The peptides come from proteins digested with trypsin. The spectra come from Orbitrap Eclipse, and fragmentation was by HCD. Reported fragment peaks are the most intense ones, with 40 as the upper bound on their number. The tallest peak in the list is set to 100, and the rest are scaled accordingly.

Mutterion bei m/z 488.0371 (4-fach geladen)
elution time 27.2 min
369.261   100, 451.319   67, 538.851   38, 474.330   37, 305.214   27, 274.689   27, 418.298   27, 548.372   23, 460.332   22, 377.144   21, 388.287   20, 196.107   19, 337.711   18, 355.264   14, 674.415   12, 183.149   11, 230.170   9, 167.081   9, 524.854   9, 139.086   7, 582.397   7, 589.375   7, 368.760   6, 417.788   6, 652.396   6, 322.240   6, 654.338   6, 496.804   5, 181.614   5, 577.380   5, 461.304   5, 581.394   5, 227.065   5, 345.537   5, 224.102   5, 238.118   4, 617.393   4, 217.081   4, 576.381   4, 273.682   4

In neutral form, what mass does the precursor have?
1948.119 Da, calculated as (m/z − 1.00728) × 4.

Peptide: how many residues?
Residues: 9.

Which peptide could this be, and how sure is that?
(tmtpro)-K(tmtpro)PIETGS(ph)PK(tmtpro)
How sure: secure, 99%

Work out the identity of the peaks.
b1(2+)	369.261
y1	451.319
b4(2+)	538.851
b3(2+)	474.330
intact tag	305.214
y2(2+)	274.689
y2	548.372
y4-98(2+)	337.711
y4-98	674.415
b5(2+)	589.375
b2(2+)	417.788
b7-98(2+)	652.396
y3-98	617.393

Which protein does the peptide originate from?
Serine/arginine-rich splicing factor 11 (SRSF11, Q05519), residues 443 to 451.

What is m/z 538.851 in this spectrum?
m/z 538.851 is identified as b4(2+), representing the first 4 residues (KPIE), charge 2+.

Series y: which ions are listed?
y1 and y2.